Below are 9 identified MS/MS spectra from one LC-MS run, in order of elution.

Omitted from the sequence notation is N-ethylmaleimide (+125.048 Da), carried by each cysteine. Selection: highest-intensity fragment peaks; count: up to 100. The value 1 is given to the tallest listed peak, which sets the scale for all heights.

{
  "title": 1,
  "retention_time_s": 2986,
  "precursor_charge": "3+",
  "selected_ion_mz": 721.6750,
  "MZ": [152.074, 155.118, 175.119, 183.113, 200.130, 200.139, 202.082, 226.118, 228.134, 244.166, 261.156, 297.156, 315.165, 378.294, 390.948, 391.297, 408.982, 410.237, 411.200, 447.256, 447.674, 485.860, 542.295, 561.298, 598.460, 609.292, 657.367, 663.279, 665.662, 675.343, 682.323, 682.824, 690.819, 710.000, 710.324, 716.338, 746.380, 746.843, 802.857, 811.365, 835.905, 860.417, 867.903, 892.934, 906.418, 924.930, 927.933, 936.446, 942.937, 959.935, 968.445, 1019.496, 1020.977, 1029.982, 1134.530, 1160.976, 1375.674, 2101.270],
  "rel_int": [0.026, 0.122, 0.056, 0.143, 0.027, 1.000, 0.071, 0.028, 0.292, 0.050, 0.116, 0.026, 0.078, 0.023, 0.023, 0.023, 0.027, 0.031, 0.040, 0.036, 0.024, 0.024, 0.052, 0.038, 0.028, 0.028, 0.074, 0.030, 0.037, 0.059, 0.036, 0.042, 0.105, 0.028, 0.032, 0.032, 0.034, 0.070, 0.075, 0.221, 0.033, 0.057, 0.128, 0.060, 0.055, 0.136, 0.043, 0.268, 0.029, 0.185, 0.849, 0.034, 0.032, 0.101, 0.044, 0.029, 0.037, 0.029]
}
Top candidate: NISNIEENNKM[+15.9949]NANNSVNK
How sure: secure
Mods: oxidation on M11
Matched intensity: 74%
Protein: E3 ubiquitin-protein ligase Ufd4 (Ufd4, Q9VL06)
Taxon: Drosophila melanogaster
Labelled peaks: 200.139 [a2] | 202.082 [internal SN] | 228.134 [b2] | 261.156 [y2] | 297.156 [b3-H2O] | 315.165 [b3] | 411.200 [b4-H2O] | 447.256 [y4] | 542.295 [b5] | 561.298 [y5] | 675.343 [y6] | 682.323 [y12++] | 682.824 [y12++ isotope] | 746.380 [y7] | 746.843 [y13++] | 802.857 [y14-NH3++] | 811.365 [y14++] | 835.905 [y15-CH4SO++] | 860.417 [y8] | 867.903 [y15++] | 892.934 [y16-CH4SO++] | 924.930 [y16++] | 936.446 [y17-CH4SO++] | 942.937 [b17-H2O++] | 959.935 [y17-NH3++] | 968.445 [y17++]

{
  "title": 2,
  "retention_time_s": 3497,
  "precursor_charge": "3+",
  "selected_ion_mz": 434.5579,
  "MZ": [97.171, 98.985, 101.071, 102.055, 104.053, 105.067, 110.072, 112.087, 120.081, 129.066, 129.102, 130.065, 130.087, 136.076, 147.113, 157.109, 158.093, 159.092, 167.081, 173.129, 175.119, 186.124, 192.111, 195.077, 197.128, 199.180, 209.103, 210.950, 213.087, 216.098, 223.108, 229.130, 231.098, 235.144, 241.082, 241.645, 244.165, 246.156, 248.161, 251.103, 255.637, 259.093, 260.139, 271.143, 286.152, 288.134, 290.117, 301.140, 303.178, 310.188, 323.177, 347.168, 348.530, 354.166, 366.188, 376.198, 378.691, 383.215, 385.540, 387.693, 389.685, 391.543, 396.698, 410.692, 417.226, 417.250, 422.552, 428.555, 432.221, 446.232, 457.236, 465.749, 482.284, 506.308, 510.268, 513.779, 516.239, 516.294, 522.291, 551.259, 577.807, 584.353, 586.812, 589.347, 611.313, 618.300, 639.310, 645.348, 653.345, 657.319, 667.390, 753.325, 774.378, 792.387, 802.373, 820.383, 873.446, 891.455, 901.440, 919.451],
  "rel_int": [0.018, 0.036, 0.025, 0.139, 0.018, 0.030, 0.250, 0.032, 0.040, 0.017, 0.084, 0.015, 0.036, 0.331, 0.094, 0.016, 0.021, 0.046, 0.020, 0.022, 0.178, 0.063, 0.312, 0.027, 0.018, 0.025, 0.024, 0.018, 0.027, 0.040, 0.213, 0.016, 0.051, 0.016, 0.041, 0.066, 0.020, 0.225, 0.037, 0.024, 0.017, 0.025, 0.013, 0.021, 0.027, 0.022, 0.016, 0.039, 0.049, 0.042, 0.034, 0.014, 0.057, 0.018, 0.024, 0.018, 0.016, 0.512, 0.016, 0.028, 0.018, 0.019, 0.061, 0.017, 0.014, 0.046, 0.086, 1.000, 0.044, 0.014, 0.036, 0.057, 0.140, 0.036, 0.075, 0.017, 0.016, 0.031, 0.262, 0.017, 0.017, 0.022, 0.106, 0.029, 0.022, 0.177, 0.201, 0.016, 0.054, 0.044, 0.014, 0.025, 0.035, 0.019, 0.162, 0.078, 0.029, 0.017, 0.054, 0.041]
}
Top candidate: EELREYVHAR
How sure: secure
Mods: none
Matched intensity: 70%
Protein: Dynein heavy chain, cytoplasmic (Dhc64C, P37276)
Taxon: Drosophila melanogaster
Labelled peaks: 102.055 [a1] | 110.072 [Imm-H] | 112.087 [Imm-R-NH3] | 136.076 [Imm-Y] | 157.109 [y1-H2O] | 158.093 [y1-NH3] | 175.119 [y1] | 192.111 [y3++] | 209.103 [internal HA] | 229.130 [y2-NH3] | 231.098 [a2] | 241.082 [b2-H2O] | 241.645 [y4++] | 246.156 [y2] | 255.637 [b4-H2O++] | 259.093 [b2] | 286.152 [internal RE] | 323.177 [y5++] | 348.530 [y8+++] | 354.166 [b3-H2O] | 366.188 [y3-NH3] | 378.691 [y6-H2O++] | 383.215 [y3] | 391.543 [y9+++] | 410.692 [b6++] | 428.555 [precursor-H2O+++] | 457.236 [y7-NH3++] | 465.749 [y7++] | 482.284 [y4] | 510.268 [b4-H2O] | 513.779 [y8-NH3++] | 522.291 [y8++] | 577.807 [y9-H2O++] | 586.812 [y9++] | 639.310 [b5-H2O] | 645.348 [y5] | 657.319 [b5] | 792.387 [a6] | 802.373 [b6-H2O] | 820.383 [b6] | 891.455 [a7] | 901.440 [b7-H2O] | 919.451 [b7]

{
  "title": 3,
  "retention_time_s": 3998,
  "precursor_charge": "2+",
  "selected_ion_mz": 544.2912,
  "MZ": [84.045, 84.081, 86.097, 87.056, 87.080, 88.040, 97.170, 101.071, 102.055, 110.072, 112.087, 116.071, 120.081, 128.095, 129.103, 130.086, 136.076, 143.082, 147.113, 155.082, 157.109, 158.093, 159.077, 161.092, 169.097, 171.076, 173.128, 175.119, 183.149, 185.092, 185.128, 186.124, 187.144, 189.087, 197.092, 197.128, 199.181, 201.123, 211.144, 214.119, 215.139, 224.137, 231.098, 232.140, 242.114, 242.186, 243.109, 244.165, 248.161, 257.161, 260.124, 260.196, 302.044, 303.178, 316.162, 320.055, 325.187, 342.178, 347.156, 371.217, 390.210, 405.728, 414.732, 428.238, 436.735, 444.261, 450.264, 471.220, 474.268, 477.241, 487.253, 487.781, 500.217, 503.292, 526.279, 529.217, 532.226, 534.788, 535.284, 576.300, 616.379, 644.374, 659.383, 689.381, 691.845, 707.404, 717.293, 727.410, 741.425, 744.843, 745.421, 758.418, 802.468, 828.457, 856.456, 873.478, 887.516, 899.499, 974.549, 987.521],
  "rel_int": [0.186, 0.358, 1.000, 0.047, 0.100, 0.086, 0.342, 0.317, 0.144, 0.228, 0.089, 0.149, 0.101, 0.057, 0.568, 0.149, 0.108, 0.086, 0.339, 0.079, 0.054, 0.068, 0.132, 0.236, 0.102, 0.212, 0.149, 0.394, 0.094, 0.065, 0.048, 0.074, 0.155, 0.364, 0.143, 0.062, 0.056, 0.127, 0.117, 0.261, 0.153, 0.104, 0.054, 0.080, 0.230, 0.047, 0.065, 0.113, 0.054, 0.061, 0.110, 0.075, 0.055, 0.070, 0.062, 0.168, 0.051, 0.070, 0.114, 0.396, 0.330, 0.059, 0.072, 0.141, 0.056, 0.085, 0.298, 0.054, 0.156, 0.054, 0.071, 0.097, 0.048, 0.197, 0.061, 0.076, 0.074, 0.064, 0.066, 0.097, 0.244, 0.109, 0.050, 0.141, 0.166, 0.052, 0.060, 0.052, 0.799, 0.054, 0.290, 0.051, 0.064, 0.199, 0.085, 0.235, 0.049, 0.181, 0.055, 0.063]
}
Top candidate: TSASPGIIEGR
How sure: secure
Mods: none
Matched intensity: 36%
Labelled peaks: 84.045 [Imm-E-H2O] | 86.097 [Imm-L/I] | 102.055 [Imm-E] | 112.087 [Imm-R-NH3] | 157.109 [y1-H2O] | 158.093 [y1-NH3] | 161.092 [a2] | 171.076 [b2-H2O] | 175.119 [y1] | 189.087 [b2] | 232.140 [y2] | 242.114 [b3-H2O] | 260.124 [b3] | 347.156 [b4] | 371.217 [y7++] | 405.728 [y8-H2O++] | 414.732 [y8++] | 474.268 [y4] | 535.284 [precursor-H2O++] | 644.374 [y6] | 741.425 [y7] | 828.457 [y8] | 899.499 [y9]

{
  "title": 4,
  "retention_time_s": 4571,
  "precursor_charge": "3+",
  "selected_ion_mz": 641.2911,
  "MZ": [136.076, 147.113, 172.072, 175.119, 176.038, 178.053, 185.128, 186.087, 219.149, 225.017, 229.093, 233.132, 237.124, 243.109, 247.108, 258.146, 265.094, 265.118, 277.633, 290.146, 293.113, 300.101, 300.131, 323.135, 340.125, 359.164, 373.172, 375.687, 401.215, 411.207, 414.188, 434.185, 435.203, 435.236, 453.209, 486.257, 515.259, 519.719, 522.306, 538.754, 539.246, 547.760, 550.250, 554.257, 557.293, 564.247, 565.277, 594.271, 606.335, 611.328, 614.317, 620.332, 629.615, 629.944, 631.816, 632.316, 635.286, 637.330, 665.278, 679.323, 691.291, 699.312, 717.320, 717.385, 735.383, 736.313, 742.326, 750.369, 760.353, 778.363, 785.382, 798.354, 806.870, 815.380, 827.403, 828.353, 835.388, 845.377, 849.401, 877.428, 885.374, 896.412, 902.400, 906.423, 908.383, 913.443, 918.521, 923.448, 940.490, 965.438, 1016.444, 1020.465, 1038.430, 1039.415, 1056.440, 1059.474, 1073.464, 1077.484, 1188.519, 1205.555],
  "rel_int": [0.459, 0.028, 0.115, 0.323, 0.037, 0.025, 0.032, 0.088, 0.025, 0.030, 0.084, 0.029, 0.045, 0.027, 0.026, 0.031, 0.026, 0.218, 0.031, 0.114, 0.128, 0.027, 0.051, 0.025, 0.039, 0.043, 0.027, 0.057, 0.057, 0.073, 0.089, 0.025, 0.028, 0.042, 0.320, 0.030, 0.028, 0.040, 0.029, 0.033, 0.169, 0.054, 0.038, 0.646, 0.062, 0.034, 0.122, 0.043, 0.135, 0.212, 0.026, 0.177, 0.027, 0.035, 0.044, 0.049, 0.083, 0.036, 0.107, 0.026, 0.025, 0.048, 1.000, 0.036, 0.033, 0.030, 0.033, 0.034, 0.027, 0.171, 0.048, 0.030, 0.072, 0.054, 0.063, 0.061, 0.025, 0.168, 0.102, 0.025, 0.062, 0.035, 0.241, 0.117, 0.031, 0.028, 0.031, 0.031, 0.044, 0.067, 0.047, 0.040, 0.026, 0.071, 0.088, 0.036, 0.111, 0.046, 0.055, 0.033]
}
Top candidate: YEKEDLAGNGQYTYDR
How sure: secure
Mods: none
Matched intensity: 71%
Protein: Isoleucine--tRNA ligase, cytoplasmic (IleRS, Q8MSW0)
Taxon: Drosophila melanogaster
Labelled peaks: 136.076 [Imm-Y] | 172.072 [internal GN] | 175.119 [y1] | 185.128 [internal LA] | 186.087 [internal GQ] | 229.093 [internal GNG] | 243.109 [internal AGN] | 258.146 [internal EK] | 265.118 [a2] | 277.633 [y4++] | 290.146 [y2] | 293.113 [b2] | 300.131 [internal NGQ] | 359.164 [y5++] | 373.172 [internal KED] | 414.188 [y6-H2O++] | 435.203 [y3-H2O] | 453.209 [y3] | 486.257 [internal KEDL] | 539.246 [b10++] | 550.250 [b4] | 554.257 [y4] | 564.247 [y10-NH3++] | 594.271 [b11-H2O++] | 635.286 [precursor-H2O+++] | 665.278 [b5] | 699.312 [y5-H2O] | 717.320 [y5] | 742.326 [y13-H2O++] | 750.369 [a6] | 760.353 [b6-H2O] | 778.363 [b6] | 806.870 [y14-NH3++] | 815.380 [y14++] | 828.353 [y6-NH3] | 845.377 [y6] | 849.401 [b7] | 885.374 [y7-NH3] | 902.400 [y7] | 906.423 [b8] | 1016.444 [y8] | 1020.465 [b9] | 1056.440 [y9-NH3] | 1059.474 [b10-H2O] | 1073.464 [y9] | 1077.484 [b10] | 1188.519 [b11-NH3] | 1205.555 [b11]

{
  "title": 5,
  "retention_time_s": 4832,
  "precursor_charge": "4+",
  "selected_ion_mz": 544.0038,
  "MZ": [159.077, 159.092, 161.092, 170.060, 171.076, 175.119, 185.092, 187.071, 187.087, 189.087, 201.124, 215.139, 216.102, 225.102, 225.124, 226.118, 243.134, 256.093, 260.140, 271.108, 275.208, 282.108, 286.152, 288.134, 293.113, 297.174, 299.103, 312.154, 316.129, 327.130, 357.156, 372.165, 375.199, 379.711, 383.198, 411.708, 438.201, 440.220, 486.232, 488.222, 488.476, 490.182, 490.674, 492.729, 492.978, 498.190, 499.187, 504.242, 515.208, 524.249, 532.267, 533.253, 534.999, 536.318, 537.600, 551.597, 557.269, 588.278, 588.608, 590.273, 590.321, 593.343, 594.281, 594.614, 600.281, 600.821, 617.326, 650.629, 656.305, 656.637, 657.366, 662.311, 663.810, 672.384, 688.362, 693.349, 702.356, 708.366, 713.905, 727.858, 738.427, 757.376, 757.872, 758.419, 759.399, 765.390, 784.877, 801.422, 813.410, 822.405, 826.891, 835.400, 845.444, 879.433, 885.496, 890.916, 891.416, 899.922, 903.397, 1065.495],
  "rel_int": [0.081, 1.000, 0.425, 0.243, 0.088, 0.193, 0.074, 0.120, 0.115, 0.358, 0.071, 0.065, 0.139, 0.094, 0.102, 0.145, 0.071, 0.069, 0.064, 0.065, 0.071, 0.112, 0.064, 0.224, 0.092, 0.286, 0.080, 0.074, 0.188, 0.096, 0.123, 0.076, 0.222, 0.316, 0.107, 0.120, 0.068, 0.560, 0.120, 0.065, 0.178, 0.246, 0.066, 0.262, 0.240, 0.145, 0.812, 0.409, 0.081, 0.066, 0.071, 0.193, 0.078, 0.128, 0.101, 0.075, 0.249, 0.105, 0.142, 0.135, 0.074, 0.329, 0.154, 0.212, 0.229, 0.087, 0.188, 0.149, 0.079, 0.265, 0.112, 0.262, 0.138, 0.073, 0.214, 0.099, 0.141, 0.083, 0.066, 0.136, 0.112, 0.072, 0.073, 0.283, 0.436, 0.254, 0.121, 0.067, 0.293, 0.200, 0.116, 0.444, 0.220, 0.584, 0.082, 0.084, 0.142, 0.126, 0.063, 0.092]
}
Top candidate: STWETNKFNGEGGGDGGGFKK
How sure: secure
Mods: none
Matched intensity: 46%
Protein: Nopp140, isoform E (Nopp140, M9PFZ1)
Taxon: Drosophila melanogaster
Labelled peaks: 159.077 [internal GE-CO] | 159.092 [Imm-W] | 161.092 [a2] | 171.076 [b2-H2O] | 187.071 [internal GE] | 189.087 [b2] | 260.140 [internal TW-CO] | 275.208 [y2] | 288.134 [internal TW] | 297.174 [y6++] | 316.129 [internal WE] | 357.156 [b3-H2O] | 383.198 [y8++] | 411.708 [y9++] | 440.220 [y10++] | 524.249 [y12-H2O++] | 533.253 [y12++] | 536.318 [y5] | 557.269 [y17+++] | 590.273 [y13++] | 593.343 [y6] | 600.281 [y18+++] | 662.311 [y19+++] | 663.810 [y14++] | 708.366 [y7] | 727.858 [y15++] | 765.390 [y8] | 784.877 [y16++] | 822.405 [y9] | 826.891 [y17-NH3++] | 835.400 [y17++] | 879.433 [y10] | 890.916 [y18-H2O++] | 891.416 [y18-NH3++] | 899.922 [y18++] | 1065.495 [y12]

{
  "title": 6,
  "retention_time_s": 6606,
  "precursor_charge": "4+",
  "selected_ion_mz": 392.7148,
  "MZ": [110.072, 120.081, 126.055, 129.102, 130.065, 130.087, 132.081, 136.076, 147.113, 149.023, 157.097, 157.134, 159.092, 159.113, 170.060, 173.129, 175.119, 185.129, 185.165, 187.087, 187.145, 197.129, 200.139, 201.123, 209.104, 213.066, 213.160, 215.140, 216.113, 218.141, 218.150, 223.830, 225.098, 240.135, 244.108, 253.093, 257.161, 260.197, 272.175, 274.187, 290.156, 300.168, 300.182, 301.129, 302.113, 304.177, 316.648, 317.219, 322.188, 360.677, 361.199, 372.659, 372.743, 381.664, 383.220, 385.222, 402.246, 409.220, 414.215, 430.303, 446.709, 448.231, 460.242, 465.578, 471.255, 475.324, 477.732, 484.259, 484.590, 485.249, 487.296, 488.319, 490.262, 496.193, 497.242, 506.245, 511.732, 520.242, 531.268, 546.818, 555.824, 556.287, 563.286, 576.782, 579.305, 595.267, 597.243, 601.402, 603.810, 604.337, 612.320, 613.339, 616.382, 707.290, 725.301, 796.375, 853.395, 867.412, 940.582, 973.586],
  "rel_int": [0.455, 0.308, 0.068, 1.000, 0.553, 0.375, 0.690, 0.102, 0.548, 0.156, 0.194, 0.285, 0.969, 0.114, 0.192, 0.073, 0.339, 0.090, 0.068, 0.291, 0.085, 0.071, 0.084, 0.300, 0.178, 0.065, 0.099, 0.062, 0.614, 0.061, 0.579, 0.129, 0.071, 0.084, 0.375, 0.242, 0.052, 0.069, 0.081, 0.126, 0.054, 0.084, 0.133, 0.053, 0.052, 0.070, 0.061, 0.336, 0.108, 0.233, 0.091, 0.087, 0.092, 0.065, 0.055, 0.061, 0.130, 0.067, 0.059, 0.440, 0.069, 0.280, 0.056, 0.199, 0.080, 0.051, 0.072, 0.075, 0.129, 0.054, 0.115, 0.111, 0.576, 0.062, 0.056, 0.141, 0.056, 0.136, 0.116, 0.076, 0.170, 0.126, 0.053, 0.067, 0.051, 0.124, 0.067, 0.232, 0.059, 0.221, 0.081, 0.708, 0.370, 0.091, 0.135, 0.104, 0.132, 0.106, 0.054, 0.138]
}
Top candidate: VGWDHTQKWLVAK
How sure: secure
Mods: none
Matched intensity: 54%
Labelled peaks: 110.072 [Imm-H] | 129.102 [a2] | 130.087 [y1-NH3] | 147.113 [y1] | 157.097 [b2] | 159.092 [Imm-W] | 159.113 [y3++] | 185.165 [internal LV-CO] | 200.139 [y2-H2O] | 201.123 [y2-NH3] | 213.160 [internal LV] | 216.113 [internal GW-CO] | 218.150 [y2] | 225.098 [internal DH-CO] | 244.108 [internal GW] | 253.093 [internal DH] | 257.161 [internal QK] | 300.182 [y5-NH3++] | 302.113 [internal WD] | 317.219 [y3] | 372.743 [y6++] | 430.303 [y4] | 471.255 [y11+++] | 487.296 [y8++] | 490.262 [y12+++] | 496.193 [internal GWDH] | 546.818 [y9-H2O++] | 555.824 [y9++] | 595.267 [b5] | 604.337 [y10-H2O++] | 613.339 [y10++] | 616.382 [y5] | 973.586 [y8]

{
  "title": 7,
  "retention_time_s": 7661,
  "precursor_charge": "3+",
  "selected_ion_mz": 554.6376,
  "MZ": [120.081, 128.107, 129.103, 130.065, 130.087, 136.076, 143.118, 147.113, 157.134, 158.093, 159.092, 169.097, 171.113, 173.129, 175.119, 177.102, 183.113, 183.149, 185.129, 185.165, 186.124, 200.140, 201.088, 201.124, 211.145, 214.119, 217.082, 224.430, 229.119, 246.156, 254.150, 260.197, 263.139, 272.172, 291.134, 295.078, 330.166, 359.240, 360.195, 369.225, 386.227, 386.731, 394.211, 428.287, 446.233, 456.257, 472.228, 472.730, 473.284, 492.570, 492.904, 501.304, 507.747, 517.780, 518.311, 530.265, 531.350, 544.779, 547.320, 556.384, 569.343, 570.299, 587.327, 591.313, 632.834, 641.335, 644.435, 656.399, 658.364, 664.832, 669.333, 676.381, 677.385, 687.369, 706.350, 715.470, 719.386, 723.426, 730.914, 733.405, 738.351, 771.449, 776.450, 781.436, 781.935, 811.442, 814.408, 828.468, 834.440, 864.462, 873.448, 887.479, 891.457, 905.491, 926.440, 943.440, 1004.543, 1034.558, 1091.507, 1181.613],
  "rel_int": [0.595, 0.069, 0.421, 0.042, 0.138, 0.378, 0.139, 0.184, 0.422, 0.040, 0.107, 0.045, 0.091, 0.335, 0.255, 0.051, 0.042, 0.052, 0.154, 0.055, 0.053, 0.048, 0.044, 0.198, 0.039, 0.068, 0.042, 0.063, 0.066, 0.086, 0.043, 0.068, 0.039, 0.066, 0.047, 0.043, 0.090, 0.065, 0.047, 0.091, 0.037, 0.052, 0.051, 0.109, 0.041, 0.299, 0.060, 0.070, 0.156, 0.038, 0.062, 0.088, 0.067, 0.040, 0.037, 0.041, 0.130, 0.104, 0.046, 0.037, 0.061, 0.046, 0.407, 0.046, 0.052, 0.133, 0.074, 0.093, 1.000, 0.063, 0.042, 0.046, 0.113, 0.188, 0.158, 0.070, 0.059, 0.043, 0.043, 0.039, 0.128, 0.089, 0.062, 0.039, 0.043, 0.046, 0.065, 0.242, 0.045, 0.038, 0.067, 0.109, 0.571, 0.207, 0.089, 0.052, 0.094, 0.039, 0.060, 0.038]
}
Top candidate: KSSVVEGFGIANNLAR
How sure: secure
Mods: none
Matched intensity: 45%
Protein: Rabconnectin-3B, isoform A (Rbcn-3B, Q9W543)
Taxon: Drosophila melanogaster
Labelled peaks: 120.081 [Imm-F] | 143.118 [internal GI-CO] | 158.093 [y1-NH3] | 171.113 [internal GI] | 175.119 [y1] | 201.124 [internal VE-CO] | 229.119 [internal VE] | 246.156 [y2] | 359.240 [y3] | 386.227 [y7++] | 446.233 [b9++] | 456.257 [y4-NH3] | 473.284 [y4] | 501.304 [b5] | 570.299 [y5-NH3] | 587.327 [y5] | 641.335 [y6-NH3] | 658.364 [y6] | 687.369 [b7] | 771.449 [y7] | 811.442 [y8-NH3] | 828.468 [y8] | 834.440 [b8] | 873.448 [b9-H2O] | 891.457 [b9] | 1004.543 [b10]
Probably mixed in: ALM[+15.9949]M[+15.9949]FFDSEKPALK [z=3] - 147.113 [y1] | 185.129 [b2] | 260.197 [y2] | 428.287 [y4] | 556.384 [y5] | 887.479 [y8] | 1034.558 [y9]

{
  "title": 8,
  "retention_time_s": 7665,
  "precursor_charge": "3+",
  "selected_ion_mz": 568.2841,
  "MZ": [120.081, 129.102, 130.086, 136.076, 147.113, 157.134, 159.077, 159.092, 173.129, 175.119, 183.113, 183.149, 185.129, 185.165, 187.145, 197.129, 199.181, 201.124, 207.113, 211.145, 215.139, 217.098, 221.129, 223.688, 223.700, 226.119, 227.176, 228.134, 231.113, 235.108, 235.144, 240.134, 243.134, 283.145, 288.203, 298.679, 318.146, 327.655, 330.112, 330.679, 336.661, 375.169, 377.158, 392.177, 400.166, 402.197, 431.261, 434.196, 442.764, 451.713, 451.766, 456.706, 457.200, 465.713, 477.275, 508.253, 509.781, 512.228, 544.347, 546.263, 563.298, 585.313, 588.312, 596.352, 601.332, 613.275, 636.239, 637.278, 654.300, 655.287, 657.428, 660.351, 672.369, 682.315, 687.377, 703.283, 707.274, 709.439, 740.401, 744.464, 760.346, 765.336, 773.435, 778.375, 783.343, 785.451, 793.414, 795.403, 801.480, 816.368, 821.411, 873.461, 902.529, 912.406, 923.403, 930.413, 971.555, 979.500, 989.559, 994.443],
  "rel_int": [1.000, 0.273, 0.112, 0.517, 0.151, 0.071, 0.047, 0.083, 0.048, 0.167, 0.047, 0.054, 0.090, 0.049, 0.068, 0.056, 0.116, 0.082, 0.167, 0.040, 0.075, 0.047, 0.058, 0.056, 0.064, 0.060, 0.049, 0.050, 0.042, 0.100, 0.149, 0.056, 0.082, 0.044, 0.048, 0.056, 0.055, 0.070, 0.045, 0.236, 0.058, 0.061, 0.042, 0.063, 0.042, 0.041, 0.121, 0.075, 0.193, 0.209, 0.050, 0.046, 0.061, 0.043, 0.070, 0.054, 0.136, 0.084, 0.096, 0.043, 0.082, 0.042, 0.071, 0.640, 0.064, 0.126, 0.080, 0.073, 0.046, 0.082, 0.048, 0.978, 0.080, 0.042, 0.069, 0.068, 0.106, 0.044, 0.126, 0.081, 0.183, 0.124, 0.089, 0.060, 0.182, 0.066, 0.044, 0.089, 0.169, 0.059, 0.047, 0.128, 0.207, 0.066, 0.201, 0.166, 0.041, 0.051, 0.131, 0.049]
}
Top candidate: EQHLM[+15.9949]QFLPQM[+15.9949]LR
How sure: secure
Mods: oxidation on M5 and oxidation on M11
Matched intensity: 39%
Protein: Nonsense-mediated mRNA decay factor SMG8 (CG6729, Q9VKQ6)
Taxon: Drosophila melanogaster
Labelled peaks: 120.081 [Imm-F] | 175.119 [y1] | 288.203 [y2] | 298.679 [y5-CH4SO++] | 330.679 [y5++] | 377.158 [b3-H2O] | 392.177 [b6++] | 456.706 [b7-H2O++] | 457.200 [b7-NH3++] | 465.713 [b7++] | 508.253 [b4] | 563.298 [y4] | 596.352 [y5-CH4SO] | 637.278 [b5-H2O] | 655.287 [b5] | 660.351 [y5] | 709.439 [y6-CH4SO] | 765.336 [b6-H2O] | 773.435 [y6] | 783.343 [b6] | 912.406 [b7-H2O] | 930.413 [b7] | 979.500 [b8-CH4SO]

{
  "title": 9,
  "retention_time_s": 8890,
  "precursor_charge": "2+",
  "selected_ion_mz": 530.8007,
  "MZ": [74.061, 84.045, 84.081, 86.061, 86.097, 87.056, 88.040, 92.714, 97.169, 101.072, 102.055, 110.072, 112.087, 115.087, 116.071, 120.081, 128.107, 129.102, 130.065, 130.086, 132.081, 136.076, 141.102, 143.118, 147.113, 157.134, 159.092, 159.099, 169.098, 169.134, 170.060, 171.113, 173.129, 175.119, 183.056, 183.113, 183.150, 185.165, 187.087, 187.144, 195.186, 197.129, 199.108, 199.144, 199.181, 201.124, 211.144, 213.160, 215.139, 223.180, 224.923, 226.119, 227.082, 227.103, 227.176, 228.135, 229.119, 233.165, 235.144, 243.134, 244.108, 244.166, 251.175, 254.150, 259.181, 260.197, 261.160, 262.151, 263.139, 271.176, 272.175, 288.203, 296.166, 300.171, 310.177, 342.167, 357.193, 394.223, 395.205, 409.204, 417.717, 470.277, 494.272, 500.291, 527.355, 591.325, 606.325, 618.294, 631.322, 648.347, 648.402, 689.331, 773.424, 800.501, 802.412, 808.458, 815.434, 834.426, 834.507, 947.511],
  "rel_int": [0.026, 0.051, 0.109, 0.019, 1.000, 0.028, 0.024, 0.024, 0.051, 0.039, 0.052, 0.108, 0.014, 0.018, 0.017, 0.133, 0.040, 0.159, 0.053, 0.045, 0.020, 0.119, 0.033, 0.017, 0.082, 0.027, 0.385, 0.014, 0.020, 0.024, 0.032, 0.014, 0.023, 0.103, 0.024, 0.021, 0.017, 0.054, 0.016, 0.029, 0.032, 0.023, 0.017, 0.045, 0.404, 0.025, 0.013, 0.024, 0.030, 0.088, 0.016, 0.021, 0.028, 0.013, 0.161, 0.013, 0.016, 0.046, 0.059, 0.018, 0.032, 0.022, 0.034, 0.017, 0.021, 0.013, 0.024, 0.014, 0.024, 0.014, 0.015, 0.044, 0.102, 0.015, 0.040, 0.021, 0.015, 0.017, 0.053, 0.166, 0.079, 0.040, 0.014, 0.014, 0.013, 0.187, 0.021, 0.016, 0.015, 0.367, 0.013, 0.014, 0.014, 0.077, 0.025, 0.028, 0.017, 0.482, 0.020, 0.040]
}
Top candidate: LLWGPVGYR
How sure: secure
Mods: none
Matched intensity: 61%
Protein: SET domain binding factor, isoform A (Sbf, Q9VGH9)
Taxon: Drosophila melanogaster
Labelled peaks: 86.097 [Imm-L/I] | 112.087 [Imm-R-NH3] | 136.076 [Imm-Y] | 159.092 [Imm-W] | 169.134 [internal PV-CO] | 175.119 [y1] | 197.129 [internal PV] | 199.181 [a2] | 227.176 [b2] | 244.108 [internal WG] | 254.150 [internal GPV] | 272.175 [internal LW-CO] | 296.166 [y5++] | 300.171 [internal LW] | 357.193 [internal LWG] | 395.205 [y3] | 409.204 [y7-NH3++] | 417.717 [y7++] | 470.277 [b4] | 494.272 [y4] | 591.325 [y5] | 631.322 [y6-NH3] | 648.347 [y6] | 834.426 [y7] | 947.511 [y8]

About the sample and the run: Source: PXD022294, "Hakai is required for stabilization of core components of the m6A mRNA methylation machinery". Source organism: Drosophila melanogaster. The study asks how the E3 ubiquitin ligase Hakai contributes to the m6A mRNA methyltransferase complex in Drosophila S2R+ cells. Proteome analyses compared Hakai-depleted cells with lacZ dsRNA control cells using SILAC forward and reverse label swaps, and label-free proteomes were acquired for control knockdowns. S2R+ cells depleted by dsRNA over 6 days, MG132 for 6 h before RIPA lysis; SILAC heavy/light lysates mixed 1:1, in-gel trypsin digestion, C18 StageTips; LC-MS/MS on Q Exactive Plus, MaxQuant quantification. Experimental condition: strain: S2R+; material: cells; genotype: control knockdown (lacZ dsRNA). The protease here was trypsin. The spectra come from Q Exactive Plus, and fragmentation was by HCD.